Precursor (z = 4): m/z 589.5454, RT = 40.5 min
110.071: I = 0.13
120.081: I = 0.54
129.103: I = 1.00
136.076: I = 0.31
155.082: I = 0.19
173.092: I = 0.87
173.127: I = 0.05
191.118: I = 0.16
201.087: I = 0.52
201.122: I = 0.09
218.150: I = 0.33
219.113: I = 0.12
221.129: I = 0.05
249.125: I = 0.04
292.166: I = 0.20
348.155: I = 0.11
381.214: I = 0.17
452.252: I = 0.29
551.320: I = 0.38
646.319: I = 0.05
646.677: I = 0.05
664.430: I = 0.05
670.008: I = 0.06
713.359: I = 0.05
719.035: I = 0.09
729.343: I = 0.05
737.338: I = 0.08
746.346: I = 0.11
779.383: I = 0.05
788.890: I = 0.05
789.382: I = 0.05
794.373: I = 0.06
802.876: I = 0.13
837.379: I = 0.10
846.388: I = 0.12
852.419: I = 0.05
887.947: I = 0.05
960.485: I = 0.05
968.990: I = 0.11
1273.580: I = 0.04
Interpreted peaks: {"y2 +KA": 218.150, "y3 +Y": 381.214, "y4 +A": 452.252, "y5 +V": 551.320, "y18(2+)": 968.990, "y19(3+) +A": 670.008, "y20(3+) +F": 719.035, "b2 +AE": 201.087, "b3 +F": 348.155, "b15(2+)": 802.876, "b16(2+) +S": 846.388, "y2-NH3": 201.122, "y18-NH3(2+)": 960.485, "b12-NH3": 1273.580, "b14-NH3(2+)": 737.338, "b16-H2O(2+)": 837.379, "a2": 173.092, "internal FA-CO": 191.118, "internal FA": 219.113, "internal YK": 292.166, "immonium F": 120.081, "immonium Y": 136.076}
Peptide call: AEFATGNDRKEAAENSLVAYKA
Confidence: high, 90%
Modifications: none
Molecular formula: C101H159N29O36
Monoisotopic mass: 2354.1503 Da
Mass error: +1.0 ppm
Share of listed intensity explained: 69%
Backbone bonds with an ion: 9 of 21
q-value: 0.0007
Neutral mass: 2354.152 Da

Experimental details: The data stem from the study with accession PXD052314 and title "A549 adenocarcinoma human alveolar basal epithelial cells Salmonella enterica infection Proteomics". The study covers Escherichia coli and Homo sapiens. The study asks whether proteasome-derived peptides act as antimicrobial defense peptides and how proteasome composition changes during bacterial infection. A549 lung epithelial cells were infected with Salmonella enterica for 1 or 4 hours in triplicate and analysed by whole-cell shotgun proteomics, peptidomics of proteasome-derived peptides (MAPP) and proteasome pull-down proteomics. A549 cells infected with Salmonella enterica; MAPP proteasome-peptide isolation, proteasome pull-down and whole-cell extract; trypsin digestion for shotgun; label-free LC-MS/MS on Orbitrap Exploris 480. Recorded for this sample: strain: A549; material: cells. Enzyme: none (no digestion step). The mass spectrometer used was Orbitrap Exploris 480, with HCD as the fragmentation method.